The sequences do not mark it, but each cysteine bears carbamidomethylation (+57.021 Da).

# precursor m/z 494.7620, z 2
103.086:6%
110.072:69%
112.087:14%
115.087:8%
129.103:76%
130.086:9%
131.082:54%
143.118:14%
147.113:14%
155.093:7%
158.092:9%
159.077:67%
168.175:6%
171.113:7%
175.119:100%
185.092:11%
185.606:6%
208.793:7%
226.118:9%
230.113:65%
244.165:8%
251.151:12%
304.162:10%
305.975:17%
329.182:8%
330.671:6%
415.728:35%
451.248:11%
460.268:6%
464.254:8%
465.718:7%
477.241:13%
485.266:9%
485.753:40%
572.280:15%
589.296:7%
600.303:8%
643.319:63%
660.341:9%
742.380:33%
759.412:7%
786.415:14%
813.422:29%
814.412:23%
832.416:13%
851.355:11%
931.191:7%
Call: SAAVAERER
Reliability: 99%
PTMs: none | Chemical formula: C39H69N15O15 | Theoretical neutral mass: 987.5098 Da | Mass error: -0.3 ppm | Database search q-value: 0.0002 | Organism: Homo sapiens | Residues whose order the peaks leave open: A5-E6
Ions assigned: 175.119: y(1) +R | 304.162: y(2) +E | 460.268: y(3) +R | 660.341: y(5) +AE | 330.671: y(5)^2 | 759.412: y(6) +V | 415.728: y(7)^2 +A | 451.248: y(8)^2 +A | 159.077: b(2) +SA | 230.113: b(3) +A | 329.182: b(4) +V | 814.412: b(8) | 158.092: y(1)-NH3 | 572.280: y(4)-NH3 | 643.319: y(5)-NH3 | 742.380: y(6)-NH3 | 813.422: y(7)-NH3 | 131.082: a(2) | 786.415: a(8) | 485.753: parent-H2O^2 | 143.118: int. AV-CO | 171.113: int. AV | 112.087: Imm-R-NH3

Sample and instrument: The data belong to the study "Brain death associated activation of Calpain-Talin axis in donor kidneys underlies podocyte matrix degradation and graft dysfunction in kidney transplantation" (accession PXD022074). The specimen is from Homo sapiens. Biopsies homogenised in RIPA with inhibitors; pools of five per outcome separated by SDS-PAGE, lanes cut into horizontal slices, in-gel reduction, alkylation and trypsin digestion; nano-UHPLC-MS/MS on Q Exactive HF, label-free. Recorded for this sample: run type: fraction series; material: kidney cortex biopsy, pooled; fraction: gel slice 09. The enzyme used for digestion was trypsin. Source instrument: Q Exactive HF.